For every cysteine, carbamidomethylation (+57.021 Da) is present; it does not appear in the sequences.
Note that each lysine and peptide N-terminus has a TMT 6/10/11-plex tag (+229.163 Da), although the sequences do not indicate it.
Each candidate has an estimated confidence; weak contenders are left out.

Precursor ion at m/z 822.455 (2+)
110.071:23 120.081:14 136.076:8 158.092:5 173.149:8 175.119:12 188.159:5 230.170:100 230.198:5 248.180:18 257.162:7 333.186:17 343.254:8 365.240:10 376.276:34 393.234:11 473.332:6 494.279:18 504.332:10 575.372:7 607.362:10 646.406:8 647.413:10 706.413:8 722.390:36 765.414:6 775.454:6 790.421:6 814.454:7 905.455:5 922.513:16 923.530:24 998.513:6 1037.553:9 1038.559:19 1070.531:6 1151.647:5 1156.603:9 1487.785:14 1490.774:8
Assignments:
- 376.276: y1 +K
- 504.332: y2 +Q
- 575.372: y3 +A
- 646.406: y4 +A
- 775.454: y5 +E
- 922.513: y6 +F
- 1037.553: y7 +N(+0.98)
- 393.234: b1 +Y
- 494.279: b2 +T
- 607.362: b3 +L
- 722.390: b4 +N(+0.98)
- 998.513: b6 +FE
- 365.240: a1
- 120.081: imm(F)
- 136.076: imm(Y)
- 230.170: intact tag
Possible sequences:
1) YTLN(+0.98)FEAAQK: 0.99
PTMs: deamidation on N4
Chemical formula: C70[13C]8H120N14[15N]2O22
Calculated mass: 1642.8972 Da
Share of listed intensity explained: 55%
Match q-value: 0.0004
Precursor neutral mass: 1642.895 Da

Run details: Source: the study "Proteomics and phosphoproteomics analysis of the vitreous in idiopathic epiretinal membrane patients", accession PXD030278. Taxon: Homo sapiens. Sample details: material: vitreous humor. Digestion enzyme: trypsin. Fragmentation was carried out by HCD, with Orbitrap Exploris 480 as the instrument.